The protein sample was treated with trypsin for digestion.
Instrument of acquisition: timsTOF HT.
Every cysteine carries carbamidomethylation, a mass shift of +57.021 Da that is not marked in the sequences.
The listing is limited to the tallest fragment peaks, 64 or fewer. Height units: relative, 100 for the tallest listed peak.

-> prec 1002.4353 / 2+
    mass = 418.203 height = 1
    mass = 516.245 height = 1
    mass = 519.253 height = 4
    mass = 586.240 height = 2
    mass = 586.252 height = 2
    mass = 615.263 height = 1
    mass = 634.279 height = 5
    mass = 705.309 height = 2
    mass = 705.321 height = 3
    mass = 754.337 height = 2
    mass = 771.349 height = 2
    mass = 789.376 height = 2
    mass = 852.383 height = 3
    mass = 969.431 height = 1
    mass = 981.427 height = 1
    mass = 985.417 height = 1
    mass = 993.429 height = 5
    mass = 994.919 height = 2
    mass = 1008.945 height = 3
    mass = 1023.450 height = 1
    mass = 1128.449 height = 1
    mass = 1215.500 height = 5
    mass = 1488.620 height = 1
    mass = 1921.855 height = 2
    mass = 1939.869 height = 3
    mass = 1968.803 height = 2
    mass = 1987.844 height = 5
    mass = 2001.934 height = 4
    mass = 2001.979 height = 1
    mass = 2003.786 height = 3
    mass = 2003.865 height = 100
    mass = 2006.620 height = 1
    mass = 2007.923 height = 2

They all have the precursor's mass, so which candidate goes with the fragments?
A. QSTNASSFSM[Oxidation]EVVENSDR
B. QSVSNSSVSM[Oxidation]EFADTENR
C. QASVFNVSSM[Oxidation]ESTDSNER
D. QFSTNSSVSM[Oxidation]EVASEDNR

B

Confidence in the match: confident
Assigned peaks: 418.203 (y3), 516.245 (b5), 519.253 (y4), 586.252 (b6-NH3), 634.279 (y5), 705.321 (y6), 771.349 (b8-H2O), 789.376 (b8), 852.383 (y7), 981.427 (y8), 993.429 (precursor-H2O^2), 1023.450 (b10), 1128.449 (y9), 1215.500 (y10), 1488.620 (y13), 2003.865 (precursor)